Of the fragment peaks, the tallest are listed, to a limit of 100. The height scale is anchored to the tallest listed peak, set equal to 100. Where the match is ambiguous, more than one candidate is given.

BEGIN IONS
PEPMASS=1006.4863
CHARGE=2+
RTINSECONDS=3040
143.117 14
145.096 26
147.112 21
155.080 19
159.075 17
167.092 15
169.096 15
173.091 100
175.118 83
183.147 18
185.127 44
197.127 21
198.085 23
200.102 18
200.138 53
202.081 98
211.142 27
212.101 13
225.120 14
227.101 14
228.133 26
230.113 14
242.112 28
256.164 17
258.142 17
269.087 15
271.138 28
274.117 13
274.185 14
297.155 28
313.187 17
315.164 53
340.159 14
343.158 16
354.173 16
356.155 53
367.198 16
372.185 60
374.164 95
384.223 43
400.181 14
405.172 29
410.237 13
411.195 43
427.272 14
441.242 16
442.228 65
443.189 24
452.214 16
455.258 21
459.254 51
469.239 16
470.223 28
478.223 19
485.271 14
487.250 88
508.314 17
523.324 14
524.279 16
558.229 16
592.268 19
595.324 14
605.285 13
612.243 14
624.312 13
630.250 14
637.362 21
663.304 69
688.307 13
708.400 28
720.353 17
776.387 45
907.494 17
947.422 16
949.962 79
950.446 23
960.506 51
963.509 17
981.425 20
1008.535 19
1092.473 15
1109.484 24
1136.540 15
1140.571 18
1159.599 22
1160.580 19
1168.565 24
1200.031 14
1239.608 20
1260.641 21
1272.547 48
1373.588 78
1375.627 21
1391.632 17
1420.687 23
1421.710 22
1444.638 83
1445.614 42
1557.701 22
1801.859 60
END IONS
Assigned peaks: 175.118 -> y1, 185.127 -> b2, 256.164 -> b3, 367.198 -> b4-NH3, 384.223 -> b4, 455.258 -> b5, 720.353 -> y6, 981.425 -> y8, 1109.484 -> y9, 1272.547 -> y10, 1373.588 -> y11, 1444.638 -> y12, 1557.701 -> y13
Likeliest peptide: AIAQALATYQC[+57.0215]TSSELER
Match confidence: 90%
Also possible: none found
Modifications: carbamidomethylation on C11 | Monoisotopic mass: 2010.9681 Da | Mass error: -5.0 ppm | Bond coverage: 11 of 17 | Protein: Uncharacterized protein (PHATRDRAFT_43093, B7FQL2) | Measured neutral mass: 2010.958 Da

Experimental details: The sample originates from Phaeodactylum tricornutum. The sample: material: cells. For digestion, trypsin was used. Instrument for these spectra: Q Exactive Plus.